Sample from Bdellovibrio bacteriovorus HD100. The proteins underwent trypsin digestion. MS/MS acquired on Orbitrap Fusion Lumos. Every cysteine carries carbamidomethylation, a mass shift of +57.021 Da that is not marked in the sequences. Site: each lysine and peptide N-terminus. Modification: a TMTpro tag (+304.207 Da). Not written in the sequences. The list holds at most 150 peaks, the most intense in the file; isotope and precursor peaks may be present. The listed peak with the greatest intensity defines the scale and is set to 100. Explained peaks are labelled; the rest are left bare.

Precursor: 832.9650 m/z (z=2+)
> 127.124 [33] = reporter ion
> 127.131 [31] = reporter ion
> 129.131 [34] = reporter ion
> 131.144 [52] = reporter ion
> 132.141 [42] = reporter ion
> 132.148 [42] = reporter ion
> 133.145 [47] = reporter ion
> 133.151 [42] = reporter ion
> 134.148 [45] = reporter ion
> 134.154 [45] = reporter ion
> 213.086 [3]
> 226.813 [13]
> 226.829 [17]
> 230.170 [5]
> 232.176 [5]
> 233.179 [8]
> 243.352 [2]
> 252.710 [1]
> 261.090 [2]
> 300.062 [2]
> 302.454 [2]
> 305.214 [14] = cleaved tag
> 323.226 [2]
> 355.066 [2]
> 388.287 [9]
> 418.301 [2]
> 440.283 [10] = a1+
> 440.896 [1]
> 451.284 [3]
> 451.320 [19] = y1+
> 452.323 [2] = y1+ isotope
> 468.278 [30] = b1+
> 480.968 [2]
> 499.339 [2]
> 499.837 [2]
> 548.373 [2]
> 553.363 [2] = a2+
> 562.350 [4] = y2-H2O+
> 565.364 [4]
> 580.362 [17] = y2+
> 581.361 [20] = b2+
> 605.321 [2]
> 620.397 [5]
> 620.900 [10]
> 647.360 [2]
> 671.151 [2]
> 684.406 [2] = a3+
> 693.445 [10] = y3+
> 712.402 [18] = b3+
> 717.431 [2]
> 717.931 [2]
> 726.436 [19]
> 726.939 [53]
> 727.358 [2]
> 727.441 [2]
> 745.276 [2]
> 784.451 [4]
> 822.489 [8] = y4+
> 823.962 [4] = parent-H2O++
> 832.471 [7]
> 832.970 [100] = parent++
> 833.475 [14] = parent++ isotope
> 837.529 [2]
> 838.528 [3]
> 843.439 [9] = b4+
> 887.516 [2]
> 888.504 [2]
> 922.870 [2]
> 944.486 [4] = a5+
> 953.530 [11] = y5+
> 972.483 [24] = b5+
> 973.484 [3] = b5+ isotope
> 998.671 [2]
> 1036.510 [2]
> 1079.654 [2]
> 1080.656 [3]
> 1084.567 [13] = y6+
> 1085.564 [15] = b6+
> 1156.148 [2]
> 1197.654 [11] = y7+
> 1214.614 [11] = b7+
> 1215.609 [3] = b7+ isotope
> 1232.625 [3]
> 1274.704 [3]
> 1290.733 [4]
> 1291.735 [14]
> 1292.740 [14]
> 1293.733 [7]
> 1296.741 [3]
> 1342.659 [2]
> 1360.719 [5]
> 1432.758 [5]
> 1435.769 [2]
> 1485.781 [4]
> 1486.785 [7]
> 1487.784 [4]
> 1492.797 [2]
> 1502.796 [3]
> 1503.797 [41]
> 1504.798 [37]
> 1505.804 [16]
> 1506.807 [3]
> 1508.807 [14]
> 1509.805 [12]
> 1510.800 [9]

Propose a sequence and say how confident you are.
YLMMEIEK (99%)

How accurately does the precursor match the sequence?
The calculated m/z is 832.9660, so the error is -1.2 ppm.

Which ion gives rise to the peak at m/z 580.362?
m/z 580.362 = y2+; the last 2 residues (EK), charge 1+.